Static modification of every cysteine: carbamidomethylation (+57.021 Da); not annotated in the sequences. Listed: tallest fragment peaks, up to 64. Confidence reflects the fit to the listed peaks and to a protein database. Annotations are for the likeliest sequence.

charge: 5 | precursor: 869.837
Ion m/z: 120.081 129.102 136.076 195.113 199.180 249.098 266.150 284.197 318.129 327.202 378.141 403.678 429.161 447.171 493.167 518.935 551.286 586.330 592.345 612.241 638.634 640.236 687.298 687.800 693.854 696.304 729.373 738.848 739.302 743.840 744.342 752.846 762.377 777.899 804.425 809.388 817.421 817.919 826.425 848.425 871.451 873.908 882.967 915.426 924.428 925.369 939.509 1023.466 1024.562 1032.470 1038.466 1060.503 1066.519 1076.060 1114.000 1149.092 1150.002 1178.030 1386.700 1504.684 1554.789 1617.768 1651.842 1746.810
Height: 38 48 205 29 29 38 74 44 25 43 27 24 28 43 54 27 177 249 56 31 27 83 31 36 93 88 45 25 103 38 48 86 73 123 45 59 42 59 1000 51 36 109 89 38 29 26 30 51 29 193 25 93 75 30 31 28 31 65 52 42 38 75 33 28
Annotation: 120.081 immonium F; 129.102 y1-H2O; 136.076 immonium Y; 195.113 internal PP; 249.098 b2; 266.150 internal PPA; 284.197 internal GLI; 318.129 internal TTD; 327.202 internal PTK; 378.141 b3; 447.171 internal ETTD; 493.167 b4; 518.935 y14(3+); 551.286 y15(3+); 586.330 y5; 592.345 internal PPAPTK; 612.241 a5; 640.236 b5; 687.298 b11-H2O(2+); 687.800 b11-H2O(2+) iso1; 693.854 y12(2+); 696.304 b11(2+); 729.373 y13(2+); 739.302 b6; 743.840 b12-H2O(2+); 744.342 b12-H2O(2+) iso1; 752.846 b12(2+); 777.899 y14(2+); 809.388 b13(2+); 817.421 y15-H2O(2+); 817.919 y15-NH3(2+); 826.425 y15(2+); 848.425 y7; 873.908 b14(2+); 882.967 y16(2+); 915.426 b15-H2O(2+); 924.428 b15(2+); 939.509 y17(2+); 1023.466 b17-H2O(2+); 1024.562 y19(2+); 1032.470 b17(2+); 1038.466 b8; 1060.503 y9; 1114.000 b18(2+); 1178.030 b20(2+); 1386.700 y12; 1504.684 b12; 1554.789 y14; 1617.768 b13; 1651.842 y15; 1746.810 b14
Assignment: [Gln->pyro-Glu]-QHEDFVWLHDTLIETTDYAGLIIPPAPTKPDFDGPREK
Confidence: very high
Next best: none
Mods: cyclisation to pyroglutamate on the N-terminus; Elemental formula: C200H294N48O61; Theoretical neutral mass: 4344.1379 Da; Share of listed intensity explained: 90%; Source protein: Sorting nexin-5 (SNX5, Q9Y5X3); Order not shown by the fragments: Q1-H2, W7-L8, H9-T11, T16-D17, P27-K29, P30-D31, F32-D33, G34-K38

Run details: Source species: Homo sapiens. Conditions of this sample: clinical group: histologically normal; time: fetal; material: testis; extract: basic reversed-phase peptide fractionation; method: basic reversed-phase fractionation, LTQ Orbitrap Elite; fraction: 21. Digestion of the proteins employed trypsin. The method of fragmentation was HCD.